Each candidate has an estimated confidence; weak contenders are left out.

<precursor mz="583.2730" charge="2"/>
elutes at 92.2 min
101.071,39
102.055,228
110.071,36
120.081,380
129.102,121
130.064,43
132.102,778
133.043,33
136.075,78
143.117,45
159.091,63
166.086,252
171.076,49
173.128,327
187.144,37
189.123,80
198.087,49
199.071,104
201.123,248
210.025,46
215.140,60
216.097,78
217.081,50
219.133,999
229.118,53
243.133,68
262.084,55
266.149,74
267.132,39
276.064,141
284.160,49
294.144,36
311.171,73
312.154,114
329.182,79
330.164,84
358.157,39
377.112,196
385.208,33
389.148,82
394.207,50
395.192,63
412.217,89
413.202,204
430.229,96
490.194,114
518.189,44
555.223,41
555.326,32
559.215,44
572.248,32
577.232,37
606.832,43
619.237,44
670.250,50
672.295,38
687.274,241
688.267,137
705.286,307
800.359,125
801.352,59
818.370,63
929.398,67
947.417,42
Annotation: 132.10 = y1 +L | 219.13 = y2 +S | 216.10 = b2 +QS | 329.18 = b3 +L | 430.23 = b4 +T | 705.29 = b6 +C(cam)D | 818.37 = b7 +L | 947.42 = b8 +E | 201.12 = y2-H2O | 330.16 = y3-H2O | 198.09 = b2-H2O | 199.07 = b2-NH3 | 311.17 = b3-H2O | 312.15 = b3-NH3 | 412.22 = b4-H2O | 413.20 = b4-NH3 | 572.25 = b5-H2O | 687.27 = b6-H2O | 800.36 = b7-H2O | 929.40 = b8-H2O | 101.07 = a1 | 187.14 = internal-LT-CO | 215.14 = internal-LT | 217.08 = internal-ES | 229.12 = internal-DL | 243.13 = internal-LE | 262.08 = internal-TC(cam) | 276.06 = internal-C(cam)D | 377.11 = internal-TC(cam)D | 389.15 = internal-C(cam)DL | 490.19 = internal-LTC(cam)D | 518.19 = internal-C(cam)DLE | 102.06 = imm E | 133.04 = imm C(cam)
Peptide call: QSLTC(cam)DLESL [secure]
Mods: carbamidomethylation on C5
Theoretical neutral mass: 1164.5333 Da
Mass error: -1.5 ppm
From protein: Glial fibrillary acidic protein (GFAP, P14136)
Position in protein: 290-299
Organism: Homo sapiens
Precursor neutral mass: 1164.531 Da

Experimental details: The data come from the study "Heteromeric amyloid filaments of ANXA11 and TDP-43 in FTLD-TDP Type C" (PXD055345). Sampled organism(s): Homo sapiens. Experimental condition: material: prefrontal cortex, sarkosyl-insoluble filament extract; clinical group: FTLD-TDP type C; extract: sarkosyl-insoluble, chymotrypsin digest; fraction: 1. Cleavage enzyme: chymotrypsin. Recorded with HCD fragmentation (instrument: Q Exactive Plus).